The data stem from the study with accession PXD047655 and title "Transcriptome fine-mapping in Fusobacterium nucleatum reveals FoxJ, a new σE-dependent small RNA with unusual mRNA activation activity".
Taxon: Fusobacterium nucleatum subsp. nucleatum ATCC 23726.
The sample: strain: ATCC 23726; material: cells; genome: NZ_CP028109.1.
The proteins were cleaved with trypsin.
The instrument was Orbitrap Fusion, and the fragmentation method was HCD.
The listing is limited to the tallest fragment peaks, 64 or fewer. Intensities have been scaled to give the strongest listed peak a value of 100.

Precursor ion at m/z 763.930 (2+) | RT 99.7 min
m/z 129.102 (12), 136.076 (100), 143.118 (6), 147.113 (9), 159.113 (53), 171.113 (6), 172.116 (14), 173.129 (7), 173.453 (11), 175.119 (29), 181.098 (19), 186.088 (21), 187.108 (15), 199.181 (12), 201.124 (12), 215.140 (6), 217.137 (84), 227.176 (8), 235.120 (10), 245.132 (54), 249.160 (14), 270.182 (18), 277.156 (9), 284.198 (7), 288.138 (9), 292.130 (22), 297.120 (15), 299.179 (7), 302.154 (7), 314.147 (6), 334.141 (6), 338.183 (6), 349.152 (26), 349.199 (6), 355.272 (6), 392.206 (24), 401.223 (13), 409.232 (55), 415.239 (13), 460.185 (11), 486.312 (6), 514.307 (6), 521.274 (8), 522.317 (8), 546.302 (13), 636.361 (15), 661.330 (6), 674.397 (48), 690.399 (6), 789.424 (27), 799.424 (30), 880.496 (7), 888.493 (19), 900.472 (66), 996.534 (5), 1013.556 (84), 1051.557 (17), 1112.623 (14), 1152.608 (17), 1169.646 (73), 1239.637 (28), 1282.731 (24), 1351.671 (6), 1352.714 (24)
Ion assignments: 175.119 y1 +R, 409.232 y3 +PH, 522.317 y4 +I, 636.361 y5 +N, 799.424 y6 +Y, 900.472 y7 +T, 1013.556 y8 +L, 1112.623 y9 +V, 1169.646 y10 +G, 1282.731 y11 +I, 245.132 b2 +ML, 415.239 b4 +IG, 514.307 b5 +V, 392.206 y3-NH3, 996.534 y8-NH3, 217.137 a2, 486.312 a5, 143.118 internal-IG-CO, 171.113 internal-IG, 199.181 internal-LI-CO, 215.140 internal-LT, 227.176 internal-LI, 235.120 internal-PH, 270.182 internal-IGV, 284.198 internal-LIG, 136.076 imm. Y
Assignment: MLIGVLTYNIPHR (99%)
Chemical formula: C70H115N19O17S
Calculated mass: 1525.8439 Da
Bonds covered: 10 of 12
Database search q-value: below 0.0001
From protein: phosphoribosylglycinamide formyltransferase 1 (purN, D5RFG8)
Taxon: Fusobacterium nucleatum
Observed mass: 1525.845 Da
Order not shown by the fragments: M1-L2, P11-H12
Looks chimeric with: SVYQGQYILSTYVDGSLNRK (3+, m/z 764.39): 147.113 y1, 187.108 b2, 674.397 y6, 789.424 y7, 888.493 y8, 1051.557 y9, 1152.608 y10, 1239.637 y11, 1352.714 y12